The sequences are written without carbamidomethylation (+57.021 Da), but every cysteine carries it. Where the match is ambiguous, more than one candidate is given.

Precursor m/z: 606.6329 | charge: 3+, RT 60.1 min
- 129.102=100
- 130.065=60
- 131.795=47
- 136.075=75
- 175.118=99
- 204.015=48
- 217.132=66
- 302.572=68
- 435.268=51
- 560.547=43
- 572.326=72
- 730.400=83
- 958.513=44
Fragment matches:
175.118 y1 +R
435.268 y3 +FL
572.326 y4 +H
730.400 y6 +SA
958.513 y8 +DL
Putative peptide: KDDQPFEDLSAHFLR
Reliability: strong
PTMs: none | Theoretical neutral mass: 1816.8744 Da | Error: +1.4 ppm | Backbone bonds with an ion: 5 of 14 | Protein: FACT complex subunit (ASPBRDRAFT_195684, A0A1L9UN96) | Organism: Aspergillus brasiliensis | Observed mass: 1816.877 Da | Residues whose order the peaks leave open: K1-E7, D8-L9, S10-A11, F13-L14

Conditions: Organism of origin: Aspergillus brasiliensis CBS 101740. Sample conditions: strain: CBS 101740; material: conidia; treatment: pulsed light; dose: 1.24 J/cm2. Enzymatic digestion was performed using trypsin. Recorded on Q Exactive HF.